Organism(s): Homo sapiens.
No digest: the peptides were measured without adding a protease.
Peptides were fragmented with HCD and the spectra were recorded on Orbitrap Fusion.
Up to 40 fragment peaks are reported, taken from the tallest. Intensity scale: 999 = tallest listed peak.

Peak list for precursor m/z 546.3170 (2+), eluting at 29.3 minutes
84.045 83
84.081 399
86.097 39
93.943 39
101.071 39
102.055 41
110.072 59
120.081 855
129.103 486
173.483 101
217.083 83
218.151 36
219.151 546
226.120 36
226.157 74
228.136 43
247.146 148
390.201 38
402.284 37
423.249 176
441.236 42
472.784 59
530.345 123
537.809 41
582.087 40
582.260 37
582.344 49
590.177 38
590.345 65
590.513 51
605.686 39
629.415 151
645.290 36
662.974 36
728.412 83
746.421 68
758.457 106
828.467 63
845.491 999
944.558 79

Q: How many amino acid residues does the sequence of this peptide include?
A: A total of 9 residues.

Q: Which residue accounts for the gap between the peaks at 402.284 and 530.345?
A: Measured gap 128.061 versus residue mass 128.059: a match to glutamine (Q).

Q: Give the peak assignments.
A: immonium E-H2O 84.05, immonium K-NH3 84.08, immonium Q 101.07, immonium E 102.06, immonium F 120.08, internal SE 217.08, a(2)+ 219.15, internal VQ 228.14, b(2)+ 247.15, y(3)+ 402.28, y(7)++ 423.25, y(8)++ 472.78, y(4)+ 530.35, p-NH3++ 537.81, y(5)+ 629.42, y(6)+ 758.46, y(7)-NH3+ 828.47, y(7)+ 845.49, y(8)+ 944.56

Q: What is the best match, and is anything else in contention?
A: FVSEVQRKV
Confidence in the match: 99%
Close rivals: -

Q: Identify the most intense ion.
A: mz=845.491; ion=y(7)+; description=the last 7 residues (SEVQRKV), charge 1+

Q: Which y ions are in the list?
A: y3, y4, y5, y6, y7 and y8.

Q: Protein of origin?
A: Small ribosomal subunit protein mS26 (MRPS26, Q9BYN8), residues 74 to 82.

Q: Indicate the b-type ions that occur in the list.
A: b2.